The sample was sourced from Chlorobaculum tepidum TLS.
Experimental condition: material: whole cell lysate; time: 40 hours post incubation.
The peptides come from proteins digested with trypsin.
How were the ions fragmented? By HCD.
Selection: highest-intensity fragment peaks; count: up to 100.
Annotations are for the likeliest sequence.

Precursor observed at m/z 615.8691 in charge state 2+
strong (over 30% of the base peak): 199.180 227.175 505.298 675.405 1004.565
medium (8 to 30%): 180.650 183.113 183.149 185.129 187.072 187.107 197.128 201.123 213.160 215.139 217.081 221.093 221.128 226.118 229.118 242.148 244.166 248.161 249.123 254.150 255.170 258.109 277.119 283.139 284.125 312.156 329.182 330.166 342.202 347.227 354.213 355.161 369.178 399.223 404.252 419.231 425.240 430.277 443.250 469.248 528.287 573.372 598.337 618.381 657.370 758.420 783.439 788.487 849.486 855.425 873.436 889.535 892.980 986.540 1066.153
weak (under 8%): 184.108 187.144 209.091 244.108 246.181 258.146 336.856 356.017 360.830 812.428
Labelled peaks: y2 +TK at 248.161, y3 +V at 347.227, y4 +G at 404.252, y5 +T at 505.298, y6 +I at 618.381, y7 +G at 675.405, y8 +I at 788.487, y9 +T at 889.535, y10 +D at 1004.565, b2 +LL at 227.175, b3 +D at 342.202, b4 +T at 443.250, b4-H2O at 425.240, a2 at 199.180, internal VT-H2O at 183.113, internal TI-CO at 187.144, internal TI-H2O at 197.128, internal VT at 201.123, internal TI at 215.139, internal DT at 217.081, internal LD at 229.118, internal TGV at 258.146, internal LDT-H2O at 312.156, internal GITG at 329.182, internal LDT at 330.166
Interpretation: LLDTIGITGVTK, firm
Modifications: none; Elemental formula: C55H99N13O18; Backbone bonds with an ion: 9 of 11; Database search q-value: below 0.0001; Protein match: Glutamine synthetase (glnA, Q8KCK4); Residues: 183-194; Species: Chlorobaculum tepidum; Order taken from the database: T11-K12